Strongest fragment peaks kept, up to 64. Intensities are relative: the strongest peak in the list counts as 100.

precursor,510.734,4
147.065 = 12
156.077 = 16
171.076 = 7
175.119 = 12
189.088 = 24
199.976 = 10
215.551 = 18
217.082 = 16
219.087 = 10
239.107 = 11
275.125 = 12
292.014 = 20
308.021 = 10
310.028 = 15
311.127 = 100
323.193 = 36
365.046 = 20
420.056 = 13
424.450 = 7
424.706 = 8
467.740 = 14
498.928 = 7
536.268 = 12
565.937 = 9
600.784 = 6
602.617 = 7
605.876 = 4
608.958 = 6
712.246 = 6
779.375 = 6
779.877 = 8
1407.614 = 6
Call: SEEHNDKEHSSDKGRER
Confidence: confident
Modifications: none
Elemental formula: C79H126N30O34
Monoisotopic mass: 2038.9053 Da
Matched intensity: 30%
Cleavages seen: 8 of 16
Measured neutral mass: 2038.907 Da
Residues whose order the peaks leave open: S1-E2, E3-H4, N5-D6, S10-D12, K13-E16
Ion assignments: y1 (175.119), y5++ (323.193), y8++ (467.740), y9++ (536.268), y10++ (600.784), y13++ (779.375), b2 (217.082), b6 (712.246), a2 (189.088), y13++ 13C (779.877)

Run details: The origin of the sample is Mus musculus. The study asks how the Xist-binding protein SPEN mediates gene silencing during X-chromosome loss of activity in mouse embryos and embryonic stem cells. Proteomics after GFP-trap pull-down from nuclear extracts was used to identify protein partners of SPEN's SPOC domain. The sample: material: nuclear extract; extract: GFP-trap immunoprecipitate. The protease used was trypsin. Peptides were fragmented with HCD and the spectra were recorded on Q Exactive HF-X.